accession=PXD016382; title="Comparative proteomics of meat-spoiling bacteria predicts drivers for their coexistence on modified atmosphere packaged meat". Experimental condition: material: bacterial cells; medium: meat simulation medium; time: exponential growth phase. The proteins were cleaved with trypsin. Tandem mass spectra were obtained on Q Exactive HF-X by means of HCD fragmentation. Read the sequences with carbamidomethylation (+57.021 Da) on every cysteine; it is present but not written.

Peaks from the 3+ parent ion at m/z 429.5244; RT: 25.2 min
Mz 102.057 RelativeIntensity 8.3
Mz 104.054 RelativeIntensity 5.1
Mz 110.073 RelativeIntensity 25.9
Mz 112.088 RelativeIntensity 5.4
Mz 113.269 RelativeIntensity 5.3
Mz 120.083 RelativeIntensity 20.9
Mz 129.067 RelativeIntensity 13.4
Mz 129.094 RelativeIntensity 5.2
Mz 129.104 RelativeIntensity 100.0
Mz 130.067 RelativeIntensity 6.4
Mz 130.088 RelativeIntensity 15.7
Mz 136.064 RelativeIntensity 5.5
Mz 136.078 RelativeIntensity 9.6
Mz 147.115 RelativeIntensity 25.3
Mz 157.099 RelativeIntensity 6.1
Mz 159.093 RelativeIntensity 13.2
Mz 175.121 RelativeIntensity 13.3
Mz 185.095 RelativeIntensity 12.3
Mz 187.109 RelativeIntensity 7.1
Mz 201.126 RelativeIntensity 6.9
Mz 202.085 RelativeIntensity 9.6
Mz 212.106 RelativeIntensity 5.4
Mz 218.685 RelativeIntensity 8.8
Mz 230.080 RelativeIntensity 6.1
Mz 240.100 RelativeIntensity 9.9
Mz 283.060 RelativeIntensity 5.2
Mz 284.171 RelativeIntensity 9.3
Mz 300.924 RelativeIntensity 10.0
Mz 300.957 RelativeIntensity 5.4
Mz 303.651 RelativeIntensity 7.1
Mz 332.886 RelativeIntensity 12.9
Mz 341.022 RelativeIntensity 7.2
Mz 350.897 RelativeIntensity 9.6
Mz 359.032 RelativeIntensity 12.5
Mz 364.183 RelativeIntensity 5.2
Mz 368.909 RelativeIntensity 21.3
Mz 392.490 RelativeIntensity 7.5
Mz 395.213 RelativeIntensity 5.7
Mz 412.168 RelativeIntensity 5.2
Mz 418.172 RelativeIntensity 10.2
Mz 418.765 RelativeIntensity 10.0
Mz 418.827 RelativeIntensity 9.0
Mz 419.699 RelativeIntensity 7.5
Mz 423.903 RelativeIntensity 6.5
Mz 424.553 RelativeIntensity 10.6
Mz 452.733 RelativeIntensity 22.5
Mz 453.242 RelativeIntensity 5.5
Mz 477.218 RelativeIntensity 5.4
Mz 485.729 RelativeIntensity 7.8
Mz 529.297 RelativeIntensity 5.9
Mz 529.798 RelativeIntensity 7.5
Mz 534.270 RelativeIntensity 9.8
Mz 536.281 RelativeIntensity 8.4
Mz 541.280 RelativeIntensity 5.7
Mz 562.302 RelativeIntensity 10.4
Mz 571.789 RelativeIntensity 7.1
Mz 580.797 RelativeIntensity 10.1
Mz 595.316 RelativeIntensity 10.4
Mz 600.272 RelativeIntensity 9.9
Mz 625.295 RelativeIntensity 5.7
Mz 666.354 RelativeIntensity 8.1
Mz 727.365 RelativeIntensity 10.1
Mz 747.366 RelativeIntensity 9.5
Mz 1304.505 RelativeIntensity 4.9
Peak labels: y_1-H2O (129.104) | imm(H) (110.073) | y_1 (147.115) | y_1-NH3 (130.088) | imm(W) (159.093) | y_5 (727.365) | a_2 (202.085) | y_2 (284.171) | imm(E) (102.057) | y_7^2 (485.729) | y_6-H2O^2 (419.699) | b_2 (230.080) | y_3-NH3 (395.213) | y_4 (541.280) | y_7-NH3^2 (477.218) | y_5^2 (364.183)
First choice: NDSNEWEQHK
How sure: 99%
Formula: C53H75N17O21
Monoisotopic mass: 1285.5323 Da
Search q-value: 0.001
Measured neutral mass: 1285.551 Da
Order not shown by the fragments: N1-D2, N4-E5, E7-Q8